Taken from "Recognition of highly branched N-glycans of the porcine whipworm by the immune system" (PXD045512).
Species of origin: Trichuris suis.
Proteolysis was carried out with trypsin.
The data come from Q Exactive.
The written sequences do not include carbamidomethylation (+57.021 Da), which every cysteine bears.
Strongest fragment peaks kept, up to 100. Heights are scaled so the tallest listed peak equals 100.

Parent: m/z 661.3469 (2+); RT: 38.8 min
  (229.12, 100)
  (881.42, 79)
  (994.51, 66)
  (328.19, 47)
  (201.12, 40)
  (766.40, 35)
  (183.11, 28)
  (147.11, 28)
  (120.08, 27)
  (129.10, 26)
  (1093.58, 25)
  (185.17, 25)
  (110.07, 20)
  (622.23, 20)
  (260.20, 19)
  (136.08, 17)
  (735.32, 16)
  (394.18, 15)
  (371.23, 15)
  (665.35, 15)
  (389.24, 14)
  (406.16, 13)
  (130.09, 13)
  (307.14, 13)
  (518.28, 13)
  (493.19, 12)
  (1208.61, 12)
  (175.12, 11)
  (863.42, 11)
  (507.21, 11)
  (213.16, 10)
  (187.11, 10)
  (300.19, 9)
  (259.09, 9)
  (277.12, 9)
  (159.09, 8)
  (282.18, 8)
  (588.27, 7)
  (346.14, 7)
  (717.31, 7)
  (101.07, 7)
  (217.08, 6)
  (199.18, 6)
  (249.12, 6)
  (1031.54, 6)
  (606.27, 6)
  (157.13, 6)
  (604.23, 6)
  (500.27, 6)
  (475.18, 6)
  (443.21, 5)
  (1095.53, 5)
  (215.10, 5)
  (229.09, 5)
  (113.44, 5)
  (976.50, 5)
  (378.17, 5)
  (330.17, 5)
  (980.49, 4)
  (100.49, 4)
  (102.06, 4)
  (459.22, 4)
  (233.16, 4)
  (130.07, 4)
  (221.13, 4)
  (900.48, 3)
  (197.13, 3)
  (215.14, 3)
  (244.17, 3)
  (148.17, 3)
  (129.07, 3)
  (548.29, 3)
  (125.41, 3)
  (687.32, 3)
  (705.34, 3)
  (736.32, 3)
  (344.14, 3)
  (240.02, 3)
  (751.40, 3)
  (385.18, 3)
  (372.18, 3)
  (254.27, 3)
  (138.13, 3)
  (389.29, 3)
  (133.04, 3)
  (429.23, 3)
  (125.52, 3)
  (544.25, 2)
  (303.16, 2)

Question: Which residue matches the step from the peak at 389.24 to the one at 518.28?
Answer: The match is glutamate (E): gap 129.04, residue mass 129.04.

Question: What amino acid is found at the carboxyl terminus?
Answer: K = lysine.

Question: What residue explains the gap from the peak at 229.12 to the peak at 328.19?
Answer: The match is valine (V): gap 99.07, residue mass 99.07.

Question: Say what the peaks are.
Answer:
102.06  imm(E)
120.08  imm(F)
129.10  y1-H2O
130.09  y1-NH3
147.11  y1
185.17  VL-CO internal
187.11  DV-CO internal
201.12  a2
213.16  VL internal
215.10  DV internal
217.08  DT internal
221.13  TF-CO internal
229.12  b2
249.12  TF internal
259.09  EE internal
260.20  y2
277.12  FE internal
300.19  a3
328.19  b3
330.17  LDT internal
371.23  y3-H2O
372.18  EEI internal
378.17  TFE internal
389.24  y3
406.16  FEE internal
429.23  VLDT internal
443.21  DVLD internal
493.19  DTFE internal
500.27  y4-H2O
507.21  TFEE internal
518.28  y4
665.35  y5
766.40  y6
863.42  y7-H2O
881.42  y7
976.50  y8-H2O
994.51  y8
1093.58  y9
1208.61  y10

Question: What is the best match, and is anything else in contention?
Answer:
  LDVLDTFEEIK	0.99

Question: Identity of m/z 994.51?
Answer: m/z 994.51 is assigned as y8, that is, the last 8 residues (LDTFEEIK), charge 1+.